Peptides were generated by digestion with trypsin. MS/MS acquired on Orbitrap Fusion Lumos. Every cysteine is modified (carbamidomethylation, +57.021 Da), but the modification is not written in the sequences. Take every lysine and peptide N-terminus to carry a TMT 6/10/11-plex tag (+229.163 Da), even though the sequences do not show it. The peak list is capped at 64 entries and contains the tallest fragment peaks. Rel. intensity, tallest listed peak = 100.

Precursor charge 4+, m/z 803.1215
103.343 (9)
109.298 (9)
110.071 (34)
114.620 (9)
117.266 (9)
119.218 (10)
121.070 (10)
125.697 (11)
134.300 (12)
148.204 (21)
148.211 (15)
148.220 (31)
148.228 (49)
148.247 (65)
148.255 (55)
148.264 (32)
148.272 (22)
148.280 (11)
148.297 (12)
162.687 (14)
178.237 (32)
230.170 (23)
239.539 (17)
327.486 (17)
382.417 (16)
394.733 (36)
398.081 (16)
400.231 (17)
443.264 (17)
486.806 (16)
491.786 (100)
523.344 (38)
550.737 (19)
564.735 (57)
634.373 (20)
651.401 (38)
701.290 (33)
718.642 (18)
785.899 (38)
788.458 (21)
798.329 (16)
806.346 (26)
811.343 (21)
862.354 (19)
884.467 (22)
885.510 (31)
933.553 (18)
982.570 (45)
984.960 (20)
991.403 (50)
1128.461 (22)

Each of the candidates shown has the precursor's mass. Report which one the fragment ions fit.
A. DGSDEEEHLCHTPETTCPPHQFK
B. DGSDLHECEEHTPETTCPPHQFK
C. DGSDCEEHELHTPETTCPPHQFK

Candidate A, DGSDEEEHLCHTPETTCPPHQFK. Match counts for b and y ions: 15 for A, 10 for B and 10 for C.

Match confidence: very strong
What each peak is:
110.071 H immonium
230.170 whole tag
394.733 y4++
443.264 y5++
491.786 y6++
523.344 y2
564.735 b8++
634.373 y3-NH3
651.401 y3
701.290 b10++
785.899 y11++
788.458 y4
811.343 b12-H2O++
862.354 b6
885.510 y5
982.570 y6
984.960 y14++
991.403 b7
1128.461 b8